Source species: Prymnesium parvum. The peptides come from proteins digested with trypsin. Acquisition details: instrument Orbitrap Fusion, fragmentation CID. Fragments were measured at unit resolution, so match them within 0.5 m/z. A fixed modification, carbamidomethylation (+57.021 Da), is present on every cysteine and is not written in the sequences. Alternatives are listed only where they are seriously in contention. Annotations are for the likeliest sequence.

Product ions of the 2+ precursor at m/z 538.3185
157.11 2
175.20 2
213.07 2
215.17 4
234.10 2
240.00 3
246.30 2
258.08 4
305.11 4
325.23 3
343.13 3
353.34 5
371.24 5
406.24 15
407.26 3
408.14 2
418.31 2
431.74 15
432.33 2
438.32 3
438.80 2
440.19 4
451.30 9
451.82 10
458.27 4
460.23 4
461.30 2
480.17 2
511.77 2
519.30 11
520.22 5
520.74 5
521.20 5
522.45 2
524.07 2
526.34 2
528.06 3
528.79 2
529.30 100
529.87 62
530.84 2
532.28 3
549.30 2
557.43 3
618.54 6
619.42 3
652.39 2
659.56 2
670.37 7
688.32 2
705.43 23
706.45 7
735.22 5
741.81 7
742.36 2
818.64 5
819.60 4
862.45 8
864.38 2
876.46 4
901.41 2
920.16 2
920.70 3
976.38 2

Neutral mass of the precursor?
1074.622 Da [(m/z − 1.00728) × 2].

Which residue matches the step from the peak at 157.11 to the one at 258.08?
Gap 100.97: threonine (T), residue mass 101.05.

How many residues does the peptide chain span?
Number of residues: 11.

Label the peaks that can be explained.
- y2, 234.10
- y3, 305.11
- y4, 406.24
- y5, 519.30
- y6, 618.54
- y7, 705.43
- y8, 818.64
- b2, 157.11
- b3, 258.08
- b4, 371.24
- b5, 458.27
- b6, 557.43
- b7, 670.37
- y9-H2O++, 451.30
- b5-H2O, 440.19
- b7-H2O, 652.39
- prec-H2O++, 529.30
- y4 M+1, 407.26
- y5 M+1, 520.22
- y6 M+1, 619.42
- y7 M+1, 706.45

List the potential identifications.
VGTLSVLTASK
P(correct): 0.99
Other contenders: nothing close